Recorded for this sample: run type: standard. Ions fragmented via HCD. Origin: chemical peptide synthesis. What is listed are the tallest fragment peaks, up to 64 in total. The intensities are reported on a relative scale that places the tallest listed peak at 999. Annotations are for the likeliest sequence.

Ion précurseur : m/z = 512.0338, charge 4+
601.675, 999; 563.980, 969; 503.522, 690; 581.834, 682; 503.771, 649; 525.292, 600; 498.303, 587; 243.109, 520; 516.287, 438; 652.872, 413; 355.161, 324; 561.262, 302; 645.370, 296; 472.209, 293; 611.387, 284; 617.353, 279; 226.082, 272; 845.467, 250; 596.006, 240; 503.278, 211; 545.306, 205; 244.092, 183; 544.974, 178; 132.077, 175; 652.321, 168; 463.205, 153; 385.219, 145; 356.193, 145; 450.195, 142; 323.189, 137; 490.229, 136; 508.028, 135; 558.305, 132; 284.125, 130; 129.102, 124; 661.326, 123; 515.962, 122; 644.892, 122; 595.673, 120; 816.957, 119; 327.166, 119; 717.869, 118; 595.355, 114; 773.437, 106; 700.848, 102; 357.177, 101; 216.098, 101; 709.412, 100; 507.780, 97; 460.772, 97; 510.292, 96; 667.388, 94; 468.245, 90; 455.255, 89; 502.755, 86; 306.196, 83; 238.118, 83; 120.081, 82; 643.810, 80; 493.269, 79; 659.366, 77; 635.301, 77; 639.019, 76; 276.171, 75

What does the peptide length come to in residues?
18 residues long.

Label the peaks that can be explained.
129.102,y(1)-H2O
226.082,b(2)-NH3
243.109,b(2)
306.196,y(5)++
356.193,b(3)
357.177,int QEV
385.219,y(3)
498.303,y(4)
507.780,prec-NH3++++
508.028,prec-NH3++++ isotope
515.962,y(13)+++
544.974,y(14)+++
545.306,y(14)+++ isotope
563.980,y(15)+++
595.355,y(10)++
601.675,y(16)+++
611.387,y(5)
644.892,y(11)++
652.321,b(12)-H2O++
661.326,b(12)++
709.412,y(12)++
717.869,b(13)++
773.437,y(13)++
816.957,y(14)++
845.467,y(15)++

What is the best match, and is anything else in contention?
{"NQLGSQEVHLSQLIITHK": 0.99}